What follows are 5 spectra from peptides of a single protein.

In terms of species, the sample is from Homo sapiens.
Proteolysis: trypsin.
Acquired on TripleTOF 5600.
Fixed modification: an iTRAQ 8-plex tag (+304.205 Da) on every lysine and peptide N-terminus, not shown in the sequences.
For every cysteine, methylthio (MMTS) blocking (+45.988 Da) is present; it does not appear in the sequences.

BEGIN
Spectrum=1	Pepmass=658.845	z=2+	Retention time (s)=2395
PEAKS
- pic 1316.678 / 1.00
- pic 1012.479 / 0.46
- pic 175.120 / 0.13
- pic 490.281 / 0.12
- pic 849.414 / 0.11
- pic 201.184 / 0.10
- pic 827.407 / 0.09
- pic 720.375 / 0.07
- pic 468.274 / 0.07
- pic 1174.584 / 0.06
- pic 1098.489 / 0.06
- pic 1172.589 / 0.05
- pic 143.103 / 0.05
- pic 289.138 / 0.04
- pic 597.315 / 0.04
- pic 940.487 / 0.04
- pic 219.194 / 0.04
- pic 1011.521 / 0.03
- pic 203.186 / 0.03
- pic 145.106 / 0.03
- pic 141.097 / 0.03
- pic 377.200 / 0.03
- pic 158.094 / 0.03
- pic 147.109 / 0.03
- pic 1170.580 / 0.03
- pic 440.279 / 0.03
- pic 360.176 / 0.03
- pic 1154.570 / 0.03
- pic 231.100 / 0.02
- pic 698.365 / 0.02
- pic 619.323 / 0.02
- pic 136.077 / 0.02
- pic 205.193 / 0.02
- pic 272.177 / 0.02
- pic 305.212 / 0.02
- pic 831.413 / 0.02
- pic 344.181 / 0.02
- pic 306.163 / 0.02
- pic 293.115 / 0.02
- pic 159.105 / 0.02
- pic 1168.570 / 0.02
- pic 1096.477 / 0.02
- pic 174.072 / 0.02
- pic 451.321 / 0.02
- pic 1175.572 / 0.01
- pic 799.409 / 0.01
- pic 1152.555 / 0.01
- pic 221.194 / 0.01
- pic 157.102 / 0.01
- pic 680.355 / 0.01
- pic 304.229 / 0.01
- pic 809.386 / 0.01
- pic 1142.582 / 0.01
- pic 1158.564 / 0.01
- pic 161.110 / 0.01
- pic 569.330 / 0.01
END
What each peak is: y1 +R (175.12), y2 +M (306.16), y3 +A (377.20), y4 +L (490.28), y5 +E (619.32), y6 +T (720.38), y7 +E (849.41), b1 +Y (468.27), b2 +E (597.32), b3 +T (698.37), b4 +E (827.41), b5 +L (940.49), b6 +A (1011.52), b7 +M (1142.58), y1-NH3 (158.09), y2-NH3 (289.14), y3-NH3 (360.18), y7-H2O (831.41), b3-H2O (680.36), b4-H2O (809.39), a1 (440.28), a2 (569.33), a4 (799.41), prec (1316.68), internal-TEL (344.18), immonium Y (136.08), intact tag (305.21)
Candidates:
1. YETELAMR 99%

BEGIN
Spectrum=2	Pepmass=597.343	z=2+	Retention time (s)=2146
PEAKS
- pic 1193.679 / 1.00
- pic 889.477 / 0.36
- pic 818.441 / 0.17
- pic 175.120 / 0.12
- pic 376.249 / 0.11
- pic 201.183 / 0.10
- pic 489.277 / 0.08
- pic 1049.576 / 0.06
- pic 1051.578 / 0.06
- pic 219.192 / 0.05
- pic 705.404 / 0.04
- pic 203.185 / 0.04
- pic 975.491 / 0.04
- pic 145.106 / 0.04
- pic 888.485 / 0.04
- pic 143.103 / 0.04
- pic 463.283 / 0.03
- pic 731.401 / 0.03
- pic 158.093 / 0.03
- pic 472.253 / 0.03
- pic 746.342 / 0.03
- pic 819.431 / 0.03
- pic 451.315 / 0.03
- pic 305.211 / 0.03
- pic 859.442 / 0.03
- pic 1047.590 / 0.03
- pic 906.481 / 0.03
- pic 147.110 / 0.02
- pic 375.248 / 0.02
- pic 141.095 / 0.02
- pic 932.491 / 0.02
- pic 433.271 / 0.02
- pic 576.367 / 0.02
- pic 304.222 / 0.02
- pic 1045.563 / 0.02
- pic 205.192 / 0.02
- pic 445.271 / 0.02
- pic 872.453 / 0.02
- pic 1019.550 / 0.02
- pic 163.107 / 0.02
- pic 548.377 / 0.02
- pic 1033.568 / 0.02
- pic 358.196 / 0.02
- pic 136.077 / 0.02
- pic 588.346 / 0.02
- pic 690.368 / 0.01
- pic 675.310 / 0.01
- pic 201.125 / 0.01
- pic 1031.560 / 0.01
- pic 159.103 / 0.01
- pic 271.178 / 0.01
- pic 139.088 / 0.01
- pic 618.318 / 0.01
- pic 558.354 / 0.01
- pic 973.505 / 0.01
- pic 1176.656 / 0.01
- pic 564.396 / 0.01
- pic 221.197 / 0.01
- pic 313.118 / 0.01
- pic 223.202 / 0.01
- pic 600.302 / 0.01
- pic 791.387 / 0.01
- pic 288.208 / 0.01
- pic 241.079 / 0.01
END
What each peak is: y1 +R (175.12), y2 +L (288.21), y4 +NS (489.28), y5 +E (618.32), y6 +L (731.40), y7 +S (818.44), b1 +A (376.25), b2 +S (463.28), b3 +L (576.37), b4 +E (705.40), b6 +NS (906.48), b7 +L (1019.55), y1-NH3 (158.09), y2-NH3 (271.18), y4-NH3 (472.25), y5-H2O (600.30), b2-H2O (445.27), b3-H2O (558.35), b6-H2O (888.49), a3 (548.38), prec-H2O 2+ (588.35), prec (1193.68), intact tag (305.21)
Candidates:
1. ASLENSLR 99%

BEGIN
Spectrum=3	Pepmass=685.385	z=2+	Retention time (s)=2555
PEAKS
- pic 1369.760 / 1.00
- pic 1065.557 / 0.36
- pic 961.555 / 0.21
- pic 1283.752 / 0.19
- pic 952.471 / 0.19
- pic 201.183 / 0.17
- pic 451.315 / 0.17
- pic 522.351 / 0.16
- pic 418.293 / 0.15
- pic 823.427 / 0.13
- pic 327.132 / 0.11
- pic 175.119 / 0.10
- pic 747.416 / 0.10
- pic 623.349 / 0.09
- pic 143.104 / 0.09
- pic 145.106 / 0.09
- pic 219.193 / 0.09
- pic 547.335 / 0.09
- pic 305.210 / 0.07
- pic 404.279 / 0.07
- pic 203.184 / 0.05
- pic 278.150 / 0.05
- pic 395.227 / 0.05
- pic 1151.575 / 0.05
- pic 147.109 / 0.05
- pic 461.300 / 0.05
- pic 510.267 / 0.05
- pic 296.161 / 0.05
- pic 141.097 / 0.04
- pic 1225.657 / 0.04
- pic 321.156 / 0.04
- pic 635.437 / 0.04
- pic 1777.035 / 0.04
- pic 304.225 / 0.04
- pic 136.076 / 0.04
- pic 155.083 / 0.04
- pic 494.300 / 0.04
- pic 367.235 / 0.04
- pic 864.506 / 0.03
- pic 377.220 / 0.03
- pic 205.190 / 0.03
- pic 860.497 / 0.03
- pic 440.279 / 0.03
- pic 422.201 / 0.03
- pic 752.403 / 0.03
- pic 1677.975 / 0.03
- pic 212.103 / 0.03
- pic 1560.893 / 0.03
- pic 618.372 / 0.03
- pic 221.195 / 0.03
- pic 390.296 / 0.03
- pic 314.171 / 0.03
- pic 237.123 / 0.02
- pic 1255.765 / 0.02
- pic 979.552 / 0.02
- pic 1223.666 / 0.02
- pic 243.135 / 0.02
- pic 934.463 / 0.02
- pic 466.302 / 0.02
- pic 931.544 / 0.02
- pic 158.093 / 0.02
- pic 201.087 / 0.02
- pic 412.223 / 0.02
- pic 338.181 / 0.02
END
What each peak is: y1 +R (175.12), y2 +Y (338.18), y4 +AT (510.27), y5 +I (623.35), y6 +E (752.40), y7 +A (823.43), y7 2+ (412.22), y8 +E (952.47), b1 +L (418.29), b2 +E (547.34), b3 +A (618.37), b4 +E (747.42), b5 +I (860.50), b6 +A (931.54), y1-NH3 (158.09), y2-NH3 (321.16), y3-NH3 (422.20), y8-H2O (934.46), a1 (390.30), prec (1369.76), internal-AEI-H2O (296.16), internal-AEI (314.17), immonium Y (136.08), intact tag (305.21)
Candidates:
1. LEAEIATYR 99%

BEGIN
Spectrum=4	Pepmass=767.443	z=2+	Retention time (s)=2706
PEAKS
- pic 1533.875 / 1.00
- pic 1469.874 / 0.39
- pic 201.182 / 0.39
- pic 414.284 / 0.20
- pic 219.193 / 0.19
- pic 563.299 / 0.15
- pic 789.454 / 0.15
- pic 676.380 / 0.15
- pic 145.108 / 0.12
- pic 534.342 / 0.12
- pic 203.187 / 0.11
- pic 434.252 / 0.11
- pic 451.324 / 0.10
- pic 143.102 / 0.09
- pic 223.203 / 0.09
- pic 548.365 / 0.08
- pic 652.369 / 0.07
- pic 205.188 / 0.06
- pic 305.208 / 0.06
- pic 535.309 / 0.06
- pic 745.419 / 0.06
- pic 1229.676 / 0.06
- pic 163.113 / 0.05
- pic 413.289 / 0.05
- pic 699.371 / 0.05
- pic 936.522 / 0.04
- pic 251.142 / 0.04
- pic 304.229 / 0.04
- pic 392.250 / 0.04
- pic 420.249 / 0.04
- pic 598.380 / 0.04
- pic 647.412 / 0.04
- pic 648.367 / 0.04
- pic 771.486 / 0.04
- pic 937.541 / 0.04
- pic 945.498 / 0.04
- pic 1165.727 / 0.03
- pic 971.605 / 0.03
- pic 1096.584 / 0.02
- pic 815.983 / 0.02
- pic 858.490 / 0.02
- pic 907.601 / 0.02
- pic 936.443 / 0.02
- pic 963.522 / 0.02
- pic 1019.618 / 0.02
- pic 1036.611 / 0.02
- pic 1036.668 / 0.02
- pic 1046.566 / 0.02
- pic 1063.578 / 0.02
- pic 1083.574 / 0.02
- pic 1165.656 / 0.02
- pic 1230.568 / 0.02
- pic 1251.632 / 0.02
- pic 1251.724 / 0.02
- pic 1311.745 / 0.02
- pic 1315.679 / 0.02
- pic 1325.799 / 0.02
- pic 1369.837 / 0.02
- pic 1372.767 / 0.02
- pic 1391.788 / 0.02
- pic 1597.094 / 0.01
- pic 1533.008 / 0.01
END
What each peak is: y1 +K (451.32), y3 +FM[Oxidation] (745.42), y4 +L (858.49), y5 +L (971.61), b1 +E (434.25), b2 +E (563.30), b3 +L (676.38), b4 +L (789.45), b5 +F (936.52), b6 +M[Oxidation] (1083.57), a2 (535.31), prec (1533.88)
Candidates:
1. EELLFM[Oxidation]K 99%

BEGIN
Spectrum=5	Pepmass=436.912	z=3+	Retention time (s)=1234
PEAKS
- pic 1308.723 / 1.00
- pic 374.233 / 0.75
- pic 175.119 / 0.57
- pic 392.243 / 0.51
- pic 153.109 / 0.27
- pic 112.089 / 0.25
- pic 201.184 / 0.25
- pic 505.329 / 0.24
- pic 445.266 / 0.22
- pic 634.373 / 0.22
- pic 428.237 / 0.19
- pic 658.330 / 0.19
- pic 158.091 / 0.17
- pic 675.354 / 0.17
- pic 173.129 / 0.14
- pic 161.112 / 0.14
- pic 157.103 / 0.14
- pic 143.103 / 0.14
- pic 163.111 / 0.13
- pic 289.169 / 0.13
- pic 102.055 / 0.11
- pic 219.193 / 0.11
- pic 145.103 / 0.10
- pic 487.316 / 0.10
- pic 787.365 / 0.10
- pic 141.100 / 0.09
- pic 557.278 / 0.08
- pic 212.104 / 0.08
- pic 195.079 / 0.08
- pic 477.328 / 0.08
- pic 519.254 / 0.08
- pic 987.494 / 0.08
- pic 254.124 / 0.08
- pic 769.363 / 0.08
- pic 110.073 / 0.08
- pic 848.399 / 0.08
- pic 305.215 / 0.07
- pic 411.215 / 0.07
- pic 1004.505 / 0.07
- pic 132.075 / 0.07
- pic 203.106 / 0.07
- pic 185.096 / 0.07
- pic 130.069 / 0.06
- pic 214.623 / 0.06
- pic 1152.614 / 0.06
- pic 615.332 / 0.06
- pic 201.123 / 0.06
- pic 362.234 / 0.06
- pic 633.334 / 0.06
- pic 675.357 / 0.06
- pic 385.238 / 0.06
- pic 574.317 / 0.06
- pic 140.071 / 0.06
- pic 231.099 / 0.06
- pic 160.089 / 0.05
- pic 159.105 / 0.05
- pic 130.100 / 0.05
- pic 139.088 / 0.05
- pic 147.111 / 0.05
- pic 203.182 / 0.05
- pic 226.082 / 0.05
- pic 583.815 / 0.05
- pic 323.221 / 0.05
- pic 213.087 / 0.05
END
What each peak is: y1 +R (175.12), y3 +NR (445.27), y5 +TE (675.35), b1 +S (392.24), b2 +L (505.33), b3 +E (634.37), y1-NH3 (158.09), y3-NH3 (428.24), y3-NH3 2+ (214.62), y4-NH3 (557.28), y5-NH3 (658.33), y6-NH3 (787.37), b2-H2O (487.32), a2 (477.33), prec (1308.72), immonium E (102.06), immonium R-NH3 (112.09), intact tag (305.22)
Candidates:
1. SLETENRR 99%

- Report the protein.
  Keratin, type I cytoskeletal 18 (KRT18, P05783).

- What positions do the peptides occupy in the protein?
  SLETENRR (100-107), YETELAMR (168-175), EELLFMK (208-214), ASLENSLR (318-325), LEAEIATYR (373-381).

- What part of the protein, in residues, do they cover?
  In residues: 40 of 430, or 9%.